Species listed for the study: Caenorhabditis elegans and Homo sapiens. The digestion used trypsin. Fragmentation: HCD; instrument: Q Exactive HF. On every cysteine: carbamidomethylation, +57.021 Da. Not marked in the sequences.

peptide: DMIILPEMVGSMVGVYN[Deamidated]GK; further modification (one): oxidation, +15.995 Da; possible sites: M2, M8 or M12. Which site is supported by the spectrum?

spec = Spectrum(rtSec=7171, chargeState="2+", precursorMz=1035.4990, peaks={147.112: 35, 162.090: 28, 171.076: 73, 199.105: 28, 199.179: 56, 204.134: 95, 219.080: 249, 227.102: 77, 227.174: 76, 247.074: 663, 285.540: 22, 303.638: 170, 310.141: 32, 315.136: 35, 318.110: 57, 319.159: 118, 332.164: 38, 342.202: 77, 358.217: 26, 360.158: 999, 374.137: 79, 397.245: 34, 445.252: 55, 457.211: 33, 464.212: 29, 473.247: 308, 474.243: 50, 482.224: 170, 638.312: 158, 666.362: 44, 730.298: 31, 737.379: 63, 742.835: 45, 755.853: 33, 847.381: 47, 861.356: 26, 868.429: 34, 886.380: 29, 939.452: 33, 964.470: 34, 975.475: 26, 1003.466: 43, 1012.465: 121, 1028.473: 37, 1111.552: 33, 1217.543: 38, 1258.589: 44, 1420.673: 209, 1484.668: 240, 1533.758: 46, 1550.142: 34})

The peptide is DMIILPEM[Oxidation]VGSMVGVYN[Deamidated]GK, with the modification on M8. The fragment evidence, y8 at 868.429, y10 at 1012.465 and y11 at 1111.552, agrees with M8 but not with M12. Compatible with b2 at 247.074, b3 at 360.158 and b4 at 473.247: M8. Not compatible: M2.

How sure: very high
Peak labels: 360.158 [b3] | 247.074 [b2] | 473.247 [b4] | 219.080 [a2] | 1484.668 [y14] | 1420.673 [y14-CH4SO] | 482.224 [y4] | 638.312 [y6] | 1012.465 [y10] | 319.159 [y3] | 204.134 [y2] | 374.137 [internal PEM[Oxidation]] | 227.102 [internal PE] | 227.174 [internal II] | 737.379 [y7] | 199.179 [internal II-CO] | 1533.758 [y15-CH4SO] | 742.835 [y14++] | 1258.589 [y12] | 332.164 [a3] | 147.112 [y1] | 868.429 [y8] | 1111.552 [y11] | 464.212 [y4-H2O] | 199.105 [internal PE-CO] | 358.217 [internal MII]